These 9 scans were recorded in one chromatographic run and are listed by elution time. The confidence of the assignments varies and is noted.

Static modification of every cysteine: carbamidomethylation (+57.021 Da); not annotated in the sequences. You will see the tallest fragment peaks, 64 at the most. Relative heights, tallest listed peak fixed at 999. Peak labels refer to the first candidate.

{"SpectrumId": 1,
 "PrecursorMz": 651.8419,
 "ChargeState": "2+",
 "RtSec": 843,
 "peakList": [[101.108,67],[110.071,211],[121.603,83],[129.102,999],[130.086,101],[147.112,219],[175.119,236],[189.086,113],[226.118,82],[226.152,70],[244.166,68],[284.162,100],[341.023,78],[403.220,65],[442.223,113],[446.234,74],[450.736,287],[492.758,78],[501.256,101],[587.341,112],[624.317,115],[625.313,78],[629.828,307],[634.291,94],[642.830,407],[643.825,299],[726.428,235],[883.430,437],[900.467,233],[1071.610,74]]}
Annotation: none made
Likeliest peptide: unknown

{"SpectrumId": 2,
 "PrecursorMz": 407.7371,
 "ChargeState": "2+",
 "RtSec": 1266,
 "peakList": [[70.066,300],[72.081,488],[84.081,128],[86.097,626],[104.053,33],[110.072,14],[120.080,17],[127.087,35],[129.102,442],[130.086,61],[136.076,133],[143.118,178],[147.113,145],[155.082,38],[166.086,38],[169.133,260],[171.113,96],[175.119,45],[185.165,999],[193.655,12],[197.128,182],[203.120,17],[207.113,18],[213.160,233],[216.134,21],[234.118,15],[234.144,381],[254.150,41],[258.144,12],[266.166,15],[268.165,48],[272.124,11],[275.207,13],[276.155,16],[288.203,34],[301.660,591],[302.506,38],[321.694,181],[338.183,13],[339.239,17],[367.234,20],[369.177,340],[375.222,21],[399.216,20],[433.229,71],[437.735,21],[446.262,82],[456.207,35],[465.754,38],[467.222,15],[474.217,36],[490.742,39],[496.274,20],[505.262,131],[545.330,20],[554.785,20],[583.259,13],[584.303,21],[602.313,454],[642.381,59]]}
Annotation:
  147.113 y1
  234.144 y2
  505.262 y5
  602.313 y6
  301.660 y6²⁺
  213.160 b2
  129.102 y1-H2O
  130.086 y1-NH3
  216.134 y2-H2O
  584.303 y6-H2O
  185.165 a2
  169.133 int(PV-CO)
  197.128 int(PV)
  254.150 int(PVG)
  272.124 int(VGD)
  367.234 int(IPVG)
  369.177 int(PVGD)
  456.207 int(PVGDS)
  70.066 immonium P
  72.081 immonium V
  84.081 immonium K-NH3
  86.097 immonium L/I
Likeliest peptide: VIPVGDSK (0.45)

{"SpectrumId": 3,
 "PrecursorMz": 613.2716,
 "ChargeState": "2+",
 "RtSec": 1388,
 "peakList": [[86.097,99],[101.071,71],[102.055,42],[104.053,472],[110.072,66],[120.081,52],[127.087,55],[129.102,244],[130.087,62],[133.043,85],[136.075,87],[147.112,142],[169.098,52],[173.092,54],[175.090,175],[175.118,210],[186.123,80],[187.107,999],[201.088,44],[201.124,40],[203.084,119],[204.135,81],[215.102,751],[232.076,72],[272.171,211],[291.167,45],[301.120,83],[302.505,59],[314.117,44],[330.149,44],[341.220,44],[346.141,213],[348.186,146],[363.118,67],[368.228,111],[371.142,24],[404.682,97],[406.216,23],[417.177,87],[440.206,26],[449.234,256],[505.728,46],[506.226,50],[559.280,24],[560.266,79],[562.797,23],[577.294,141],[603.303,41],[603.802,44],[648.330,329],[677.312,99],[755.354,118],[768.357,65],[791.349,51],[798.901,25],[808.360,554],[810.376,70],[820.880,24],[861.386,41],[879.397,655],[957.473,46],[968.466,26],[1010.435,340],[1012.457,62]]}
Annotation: none made
Likeliest peptide: none found

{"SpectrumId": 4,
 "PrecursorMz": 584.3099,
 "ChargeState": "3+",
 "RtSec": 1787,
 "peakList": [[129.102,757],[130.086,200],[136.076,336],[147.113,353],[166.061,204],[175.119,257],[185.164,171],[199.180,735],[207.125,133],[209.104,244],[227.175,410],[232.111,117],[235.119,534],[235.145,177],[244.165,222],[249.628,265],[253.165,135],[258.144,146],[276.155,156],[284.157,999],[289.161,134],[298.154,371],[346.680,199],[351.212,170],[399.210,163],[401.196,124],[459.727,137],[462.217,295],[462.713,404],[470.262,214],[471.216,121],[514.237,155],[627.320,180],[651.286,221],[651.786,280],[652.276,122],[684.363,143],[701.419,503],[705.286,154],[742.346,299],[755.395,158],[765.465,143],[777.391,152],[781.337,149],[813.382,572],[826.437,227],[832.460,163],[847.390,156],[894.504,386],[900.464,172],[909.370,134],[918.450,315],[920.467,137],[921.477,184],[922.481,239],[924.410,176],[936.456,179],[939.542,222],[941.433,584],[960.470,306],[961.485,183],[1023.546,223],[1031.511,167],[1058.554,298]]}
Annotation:
  147.113 y1
  701.419 y6
  351.212 y6²⁺
  832.460 y7
  1058.554 y9
  401.196 b3
  249.628 b4²⁺
  298.154 b5²⁺
  346.680 b6²⁺
  918.450 b8
  459.727 b8²⁺
  129.102 y1-H2O
  130.086 y1-NH3
Likeliest peptide: M[+15.9949]PRPPPPEMPESLKK via the M+1 peak (0.85)
Monoisotopic mass: 1748.8953 Da
Probably co-isolated: LLQADLDSHR (2+), giving y1 175.119, b2 227.175, y3 399.210, y4 514.237, y5 627.320, y6 742.346, y7 813.382

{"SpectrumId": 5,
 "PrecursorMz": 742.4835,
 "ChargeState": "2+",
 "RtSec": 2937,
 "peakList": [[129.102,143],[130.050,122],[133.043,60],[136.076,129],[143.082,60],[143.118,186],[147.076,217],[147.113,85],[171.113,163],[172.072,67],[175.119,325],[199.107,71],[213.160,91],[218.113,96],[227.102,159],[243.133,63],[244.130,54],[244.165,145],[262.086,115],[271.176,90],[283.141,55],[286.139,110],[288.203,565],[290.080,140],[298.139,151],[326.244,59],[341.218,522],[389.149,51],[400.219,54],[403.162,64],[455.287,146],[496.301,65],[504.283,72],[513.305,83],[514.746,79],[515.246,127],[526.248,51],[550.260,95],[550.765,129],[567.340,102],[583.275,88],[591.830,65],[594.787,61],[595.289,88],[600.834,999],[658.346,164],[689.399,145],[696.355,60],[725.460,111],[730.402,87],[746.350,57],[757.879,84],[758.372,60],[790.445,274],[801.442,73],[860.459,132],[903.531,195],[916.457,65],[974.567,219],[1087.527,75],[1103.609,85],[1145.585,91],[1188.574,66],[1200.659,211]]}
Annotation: none made
Likeliest peptide: unidentified
Several fragments fit a peptide of similar m/z: GLDPEALTGKYPPK (2+), giving y1 147.113, b2 171.113, y2 244.165, b3 286.139, y3 341.218, y4 504.283, b6 583.275, y6 689.399, b7 696.355, y7 790.445, y8 903.531, y9 974.567, y10 1103.609, b11 1145.585, y11 1200.659

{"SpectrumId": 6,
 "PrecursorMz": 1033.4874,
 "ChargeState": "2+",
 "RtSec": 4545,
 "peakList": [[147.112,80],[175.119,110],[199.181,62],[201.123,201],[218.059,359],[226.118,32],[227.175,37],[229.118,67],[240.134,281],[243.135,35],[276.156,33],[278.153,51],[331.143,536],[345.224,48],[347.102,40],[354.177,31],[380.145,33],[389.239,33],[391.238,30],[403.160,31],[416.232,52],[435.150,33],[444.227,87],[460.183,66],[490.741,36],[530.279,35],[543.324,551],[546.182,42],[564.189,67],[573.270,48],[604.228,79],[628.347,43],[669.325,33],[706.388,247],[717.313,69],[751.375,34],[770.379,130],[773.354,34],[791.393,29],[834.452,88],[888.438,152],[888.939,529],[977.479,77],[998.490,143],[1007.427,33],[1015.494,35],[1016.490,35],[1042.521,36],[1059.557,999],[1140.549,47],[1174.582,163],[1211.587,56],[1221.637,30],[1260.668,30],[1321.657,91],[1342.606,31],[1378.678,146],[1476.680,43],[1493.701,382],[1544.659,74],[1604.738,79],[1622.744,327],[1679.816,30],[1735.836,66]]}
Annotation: none made
Likeliest peptide: none found

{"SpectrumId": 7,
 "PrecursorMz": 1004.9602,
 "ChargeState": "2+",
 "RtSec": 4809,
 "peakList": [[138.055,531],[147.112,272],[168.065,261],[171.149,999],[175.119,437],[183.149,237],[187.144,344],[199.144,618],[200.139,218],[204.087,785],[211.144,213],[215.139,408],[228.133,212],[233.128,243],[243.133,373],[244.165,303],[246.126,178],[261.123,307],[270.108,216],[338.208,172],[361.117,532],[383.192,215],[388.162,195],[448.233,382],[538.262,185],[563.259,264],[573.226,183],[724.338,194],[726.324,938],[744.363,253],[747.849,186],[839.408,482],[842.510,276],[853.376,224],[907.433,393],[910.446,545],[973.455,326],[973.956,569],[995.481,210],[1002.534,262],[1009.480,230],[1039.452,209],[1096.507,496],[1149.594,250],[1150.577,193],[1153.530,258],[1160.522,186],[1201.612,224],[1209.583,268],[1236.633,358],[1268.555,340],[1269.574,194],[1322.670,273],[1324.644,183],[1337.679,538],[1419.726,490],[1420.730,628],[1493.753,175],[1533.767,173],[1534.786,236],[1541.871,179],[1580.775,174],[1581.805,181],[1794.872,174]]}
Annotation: none made
Likeliest peptide: not identified

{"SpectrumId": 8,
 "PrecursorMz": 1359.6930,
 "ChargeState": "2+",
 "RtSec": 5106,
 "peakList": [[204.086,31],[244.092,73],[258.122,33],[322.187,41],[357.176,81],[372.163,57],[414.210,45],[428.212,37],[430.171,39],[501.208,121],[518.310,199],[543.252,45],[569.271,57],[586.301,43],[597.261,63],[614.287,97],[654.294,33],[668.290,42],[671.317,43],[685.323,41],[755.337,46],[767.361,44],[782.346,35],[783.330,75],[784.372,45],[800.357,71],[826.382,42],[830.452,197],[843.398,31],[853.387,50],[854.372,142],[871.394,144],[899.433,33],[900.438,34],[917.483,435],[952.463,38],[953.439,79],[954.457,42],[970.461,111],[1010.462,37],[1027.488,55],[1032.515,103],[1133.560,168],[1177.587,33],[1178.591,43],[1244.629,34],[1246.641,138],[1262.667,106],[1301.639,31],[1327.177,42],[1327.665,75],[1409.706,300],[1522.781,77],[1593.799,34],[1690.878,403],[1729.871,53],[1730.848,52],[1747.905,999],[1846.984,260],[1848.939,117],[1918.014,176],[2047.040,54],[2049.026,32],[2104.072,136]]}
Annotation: none made
Likeliest peptide: unknown

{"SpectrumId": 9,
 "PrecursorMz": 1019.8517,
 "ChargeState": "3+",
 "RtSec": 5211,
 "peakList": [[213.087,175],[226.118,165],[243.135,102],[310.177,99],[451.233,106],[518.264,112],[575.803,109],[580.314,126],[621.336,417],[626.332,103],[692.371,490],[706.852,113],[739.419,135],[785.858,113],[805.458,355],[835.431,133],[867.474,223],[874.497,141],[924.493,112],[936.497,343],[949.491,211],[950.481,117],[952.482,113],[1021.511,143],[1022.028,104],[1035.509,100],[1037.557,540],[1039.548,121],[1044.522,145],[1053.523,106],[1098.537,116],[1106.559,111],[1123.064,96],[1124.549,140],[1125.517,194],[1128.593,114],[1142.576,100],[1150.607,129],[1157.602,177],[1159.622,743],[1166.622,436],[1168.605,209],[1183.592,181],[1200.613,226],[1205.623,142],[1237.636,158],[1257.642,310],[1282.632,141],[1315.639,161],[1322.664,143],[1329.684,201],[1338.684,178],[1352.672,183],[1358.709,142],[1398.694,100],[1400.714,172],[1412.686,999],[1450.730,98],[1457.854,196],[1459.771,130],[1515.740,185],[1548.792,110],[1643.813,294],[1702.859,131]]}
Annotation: none made
Likeliest peptide: no reliable match

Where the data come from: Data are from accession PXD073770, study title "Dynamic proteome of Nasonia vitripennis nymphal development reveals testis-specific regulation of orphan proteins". Source species: Nasonia vitripennis. Enzymatic digestion was performed using trypsin. Source instrument: Q Exactive HF.